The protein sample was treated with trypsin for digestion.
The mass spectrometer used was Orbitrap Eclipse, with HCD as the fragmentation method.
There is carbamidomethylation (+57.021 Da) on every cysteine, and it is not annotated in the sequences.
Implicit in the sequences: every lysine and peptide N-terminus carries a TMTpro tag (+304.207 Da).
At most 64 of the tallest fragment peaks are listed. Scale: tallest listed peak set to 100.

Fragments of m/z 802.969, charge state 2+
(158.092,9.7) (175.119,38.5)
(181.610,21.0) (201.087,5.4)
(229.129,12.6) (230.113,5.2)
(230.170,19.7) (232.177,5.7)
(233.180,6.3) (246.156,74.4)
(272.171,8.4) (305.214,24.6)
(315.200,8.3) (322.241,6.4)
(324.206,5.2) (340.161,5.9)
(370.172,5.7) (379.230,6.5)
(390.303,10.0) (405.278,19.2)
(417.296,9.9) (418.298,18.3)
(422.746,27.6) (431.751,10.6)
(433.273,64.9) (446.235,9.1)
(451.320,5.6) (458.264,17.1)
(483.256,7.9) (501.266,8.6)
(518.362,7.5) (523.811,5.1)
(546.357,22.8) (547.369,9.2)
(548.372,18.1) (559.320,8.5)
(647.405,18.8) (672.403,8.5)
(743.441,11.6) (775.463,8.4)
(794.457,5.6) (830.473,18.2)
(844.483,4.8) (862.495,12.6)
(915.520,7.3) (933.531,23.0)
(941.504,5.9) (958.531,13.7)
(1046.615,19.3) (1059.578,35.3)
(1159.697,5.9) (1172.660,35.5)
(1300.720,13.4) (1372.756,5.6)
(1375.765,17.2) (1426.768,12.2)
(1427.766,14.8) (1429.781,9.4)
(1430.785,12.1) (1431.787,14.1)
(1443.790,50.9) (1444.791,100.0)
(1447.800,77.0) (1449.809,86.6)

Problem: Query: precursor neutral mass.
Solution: 1603.923 Da, i.e. (m/z − 1.00728) × 2.

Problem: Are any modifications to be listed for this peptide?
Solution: No modifications to list.

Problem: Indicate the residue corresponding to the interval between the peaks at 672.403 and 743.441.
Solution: Observed difference: 71.038. Matching residue: alanine (A). Residue mass: 71.037.

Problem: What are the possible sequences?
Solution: QITQSALLAEAR
Conf.: confident

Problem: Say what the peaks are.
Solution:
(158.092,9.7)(y1-NH3) (175.119,38.5)(y1)
(181.610,21.0)(none) (201.087,5.4)(internal-AE)
(229.129,12.6)(y2-NH3) (230.113,5.2)(internal-TQ)
(230.170,19.7)(none) (232.177,5.7)(none)
(233.180,6.3)(none) (246.156,74.4)(y2)
(272.171,8.4)(none) (305.214,24.6)(tag ion)
(315.200,8.3)(none) (322.241,6.4)(none)
(324.206,5.2)(none) (340.161,5.9)(none)
(370.172,5.7)(none) (379.230,6.5)(none)
(390.303,10.0)(none) (405.278,19.2)(a1)
(417.296,9.9)(none) (418.298,18.3)(none)
(422.746,27.6)(none) (431.751,10.6)(none)
(433.273,64.9)(b1) (446.235,9.1)(y4)
(451.320,5.6)(none) (458.264,17.1)(none)
(483.256,7.9)(none) (501.266,8.6)(none)
(518.362,7.5)(a2) (523.811,5.1)(none)
(546.357,22.8)(b2) (547.369,9.2)(none)
(548.372,18.1)(none) (559.320,8.5)(y5)
(647.405,18.8)(b3) (672.403,8.5)(y6)
(743.441,11.6)(y7) (775.463,8.4)(b4)
(794.457,5.6)(precursor-NH3++) (830.473,18.2)(y8)
(844.483,4.8)(b5-H2O) (862.495,12.6)(b5)
(915.520,7.3)(b6-H2O) (933.531,23.0)(b6)
(941.504,5.9)(y9-NH3) (958.531,13.7)(y9)
(1046.615,19.3)(b7) (1059.578,35.3)(y10)
(1159.697,5.9)(b8) (1172.660,35.5)(y11)
(1300.720,13.4)(none) (1372.756,5.6)(none)
(1375.765,17.2)(none) (1426.768,12.2)(none)
(1427.766,14.8)(none) (1429.781,9.4)(none)
(1430.785,12.1)(none) (1431.787,14.1)(none)
(1443.790,50.9)(none) (1444.791,100.0)(none)
(1447.800,77.0)(none) (1449.809,86.6)(none)

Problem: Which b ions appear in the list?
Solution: b1, b2, b3, b4, b5, b6, b7 and b8.

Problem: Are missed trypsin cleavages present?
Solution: No missed sites.

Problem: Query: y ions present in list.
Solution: y1, y2, y4, y5, y6, y7, y8, y9, y10 and y11.